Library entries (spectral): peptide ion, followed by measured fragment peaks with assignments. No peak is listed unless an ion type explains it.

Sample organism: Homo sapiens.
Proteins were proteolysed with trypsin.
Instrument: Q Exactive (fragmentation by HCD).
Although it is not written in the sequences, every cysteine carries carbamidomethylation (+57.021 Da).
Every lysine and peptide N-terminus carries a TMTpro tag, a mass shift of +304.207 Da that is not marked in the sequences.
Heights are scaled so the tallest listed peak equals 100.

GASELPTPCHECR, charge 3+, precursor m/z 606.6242
102.055 18 immonium E
110.072 30 immonium H
158.092 5 y1-NH3
171.113 18 internal PT-CO
175.119 17 y1
181.097 5 internal PT-H2O
199.108 8 internal PT
230.096 6 internal PC-CO
258.091 6 internal PC
267.108 7 internal HE
298.096 6 internal CH
301.129 5 y4^2+
305.214 8 cleaved tag
335.149 20 y2
362.236 10 b1
405.278 4 a2
429.671 11 y6^2+
433.273 18 b2
464.192 7 y3
502.294 15 b3-H2O
520.305 28 b3
584.224 6 y4-NH3
601.251 17 y4
621.352 24 a4
631.337 9 b4-H2O
649.347 100 b4
734.436 7 a5
761.281 15 y5
762.431 28 b5
841.307 6 y6-NH3
858.334 49 y6
959.383 6 y7
1038.421 5 y8-H2O
1039.420 5 y8-H2O iso1
1056.433 22 y8
Confidence: 99%

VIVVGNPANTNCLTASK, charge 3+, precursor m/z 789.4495
141.102 9 internal PA-CO
169.097 13 internal PA
216.098 18 internal NT
271.140 8 internal VGN
275.081 9 internal NC
283.140 25 internal NPA
305.214 17 cleaved tag
376.129 5 internal TNC
376.288 17 a1
384.188 6 internal PANT
404.283 67 b1
451.320 43 y1
498.231 6 internal PANTN
517.367 73 b2
538.352 72 y2
588.441 7 a3
609.390 46 y3
616.436 100 b3
710.438 57 y4
715.504 51 b4
772.526 40 b5
823.522 17 y5
858.574 16 a6
886.569 84 b6
1054.660 9 b8
Confidence: 99%

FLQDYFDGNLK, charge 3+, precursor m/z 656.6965
101.071 7 immonium Q
120.081 71 immonium F
136.076 100 immonium Y
172.072 4 internal GN
235.108 4 internal FD-CO
244.093 8 internal QD
263.103 7 internal FD
287.099 4 internal DGN
305.214 15 cleaved tag
424.288 13 a1
451.320 62 y1
452.283 61 b1
537.372 5 a2
564.405 18 y2
565.367 40 b2
665.430 3 a3
678.446 5 y3
693.426 14 b3
718.443 6 y4-NH3
735.469 10 y4
791.427 4 b4-NH3
808.453 86 b4
833.469 6 y5-NH3
850.496 7 y5
943.522 7 a5
971.516 14 b5
Confidence: 99%

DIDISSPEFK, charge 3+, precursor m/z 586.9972
102.055 4 immonium E
120.081 15 immonium F
157.097 5 internal SP-CO
183.113 4 internal IS-H2O
185.092 6 internal SP
199.108 30 internal PE-CO
201.123 4 internal IS
227.102 27 internal PE
305.214 7 cleaved tag
412.745 6 y4^2+
420.241 30 b1
451.320 41 y1
505.330 3 a2
533.325 18 b2
598.388 47 y2
648.352 100 b3
709.420 7 y3-H2O
727.430 21 y3
733.441 3 a4
761.436 14 b4
824.483 12 y4
830.457 14 b5-H2O
848.468 8 b5
907.502 3 a6
917.489 6 b6-H2O
935.498 3 b6
Confidence: 99%